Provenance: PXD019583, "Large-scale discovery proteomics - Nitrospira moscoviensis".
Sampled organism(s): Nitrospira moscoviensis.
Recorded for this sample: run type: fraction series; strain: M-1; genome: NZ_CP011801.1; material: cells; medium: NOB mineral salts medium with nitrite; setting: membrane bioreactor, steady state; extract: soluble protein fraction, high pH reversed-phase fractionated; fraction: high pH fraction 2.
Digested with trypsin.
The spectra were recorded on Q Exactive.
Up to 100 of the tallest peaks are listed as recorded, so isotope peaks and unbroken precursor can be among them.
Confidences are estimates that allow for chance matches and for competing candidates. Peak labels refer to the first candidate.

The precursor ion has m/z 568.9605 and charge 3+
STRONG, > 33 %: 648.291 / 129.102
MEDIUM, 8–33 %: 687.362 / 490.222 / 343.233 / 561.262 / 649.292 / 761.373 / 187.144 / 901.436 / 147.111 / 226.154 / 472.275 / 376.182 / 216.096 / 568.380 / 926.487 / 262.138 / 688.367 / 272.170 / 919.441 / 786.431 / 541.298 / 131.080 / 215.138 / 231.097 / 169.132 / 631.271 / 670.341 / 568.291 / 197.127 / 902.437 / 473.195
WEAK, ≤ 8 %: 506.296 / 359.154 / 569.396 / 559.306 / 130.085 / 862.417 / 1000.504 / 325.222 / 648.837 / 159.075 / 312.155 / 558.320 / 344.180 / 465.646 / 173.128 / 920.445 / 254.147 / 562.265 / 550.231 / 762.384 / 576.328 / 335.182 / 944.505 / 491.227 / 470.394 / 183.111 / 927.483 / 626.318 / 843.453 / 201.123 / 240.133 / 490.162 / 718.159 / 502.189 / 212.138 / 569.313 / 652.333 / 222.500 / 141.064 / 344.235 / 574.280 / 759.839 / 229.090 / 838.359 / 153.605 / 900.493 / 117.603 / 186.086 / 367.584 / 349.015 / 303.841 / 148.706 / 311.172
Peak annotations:
- 147.111: y1 +K
- 262.138: y2 +D
- 376.182: y3 +N
- 490.222: y4 +N
- 561.262: y5 +A
- 648.291: y6 +S
- 761.373: y7 +I
- 862.417: y8 +T
- 919.441: y9 +G
- 472.275: b4
- 559.306: b5 +S
- 687.362: b6 +Q
- 344.180: b6²⁺
- 786.431: b7 +V
- 843.453: b8 +G
- 944.505: b9 +T
- 129.102: y1-H2O
- 130.085: y1-NH3
- 359.154: y3-NH3
- 473.195: y4-NH3
- 631.271: y6-NH3
- 901.436: y9-H2O
- 1000.504: y10-H2O
- 212.138: b2-H2O
- 541.298: b5-H2O
- 670.341: b6-NH3
- 335.182: b6-H2O²⁺
- 926.487: b9-H2O
- 131.080: internal GT-CO
- 141.064: internal GT-H2O
- 159.075: internal GT
- 173.128: internal IS-CO
- 183.111: internal IS-H2O
- 186.086: internal AN
- 187.144: internal TI-CO
- 197.127: internal TI-H2O
- 201.123: internal IS
- 215.138: internal TI
- 216.096: internal SQ
- 229.090: internal NN
- 231.097: internal TE
- 491.227: y4 iso1
- 562.265: y5 iso1
- 649.292: y6 iso1
- 688.367: b6 iso1
- 902.437: y9-H2O iso1
- 920.445: y9 iso1
- 927.483: b9-H2O iso1
ID: KTEISQVGTISANNDK
Assignment confidence: 0.98
Modified residues: none; Calculated monoisotopic mass: 1703.8690 Da; Share of listed intensity explained: 71%; Bonds covered: 12 of 15; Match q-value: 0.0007; Protein's organism: Nitrospira moscoviensis